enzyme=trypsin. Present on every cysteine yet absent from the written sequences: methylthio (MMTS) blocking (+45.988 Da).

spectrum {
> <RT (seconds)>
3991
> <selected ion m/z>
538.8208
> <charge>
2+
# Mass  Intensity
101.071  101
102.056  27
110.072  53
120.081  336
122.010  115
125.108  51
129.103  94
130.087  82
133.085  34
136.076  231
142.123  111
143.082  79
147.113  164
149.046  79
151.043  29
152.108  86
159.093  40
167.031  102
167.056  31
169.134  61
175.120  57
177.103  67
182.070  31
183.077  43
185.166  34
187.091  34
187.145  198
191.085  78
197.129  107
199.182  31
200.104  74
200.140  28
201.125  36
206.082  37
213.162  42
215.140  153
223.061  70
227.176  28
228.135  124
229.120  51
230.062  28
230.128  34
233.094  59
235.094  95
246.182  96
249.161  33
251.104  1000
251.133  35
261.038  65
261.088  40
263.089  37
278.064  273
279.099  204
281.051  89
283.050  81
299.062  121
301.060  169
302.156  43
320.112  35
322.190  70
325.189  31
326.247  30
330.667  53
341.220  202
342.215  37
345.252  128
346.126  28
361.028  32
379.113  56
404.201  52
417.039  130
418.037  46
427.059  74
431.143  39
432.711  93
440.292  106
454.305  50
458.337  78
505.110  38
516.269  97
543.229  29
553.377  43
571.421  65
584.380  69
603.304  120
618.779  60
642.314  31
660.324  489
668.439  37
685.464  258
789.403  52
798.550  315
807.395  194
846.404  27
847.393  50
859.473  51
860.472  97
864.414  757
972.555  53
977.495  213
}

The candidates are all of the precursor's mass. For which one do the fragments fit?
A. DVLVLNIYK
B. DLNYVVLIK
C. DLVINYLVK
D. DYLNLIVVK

The answer is D. b and y ions matched to peaks: 1 for A, 3 for B, 3 for C and 8 for D.

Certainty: almost certain, 99%
Explained peaks: y1+ 147.113 | y2+ 246.182 | y3+ 345.252 | y4+ 458.337 | y5+ 571.421 | y6+ 685.464 | y7+ 798.550 | b2+ 279.099 | y1-H2O+ 129.103 | y1-NH3+ 130.087 | y6-NH3+ 668.439 | b2-H2O+ 261.088 | a2+ 251.104 | internal-LIV 326.247 | internal-LNL 341.220 | internal-NLIV 440.292 | internal-LNLI 454.305 | imm Y 136.076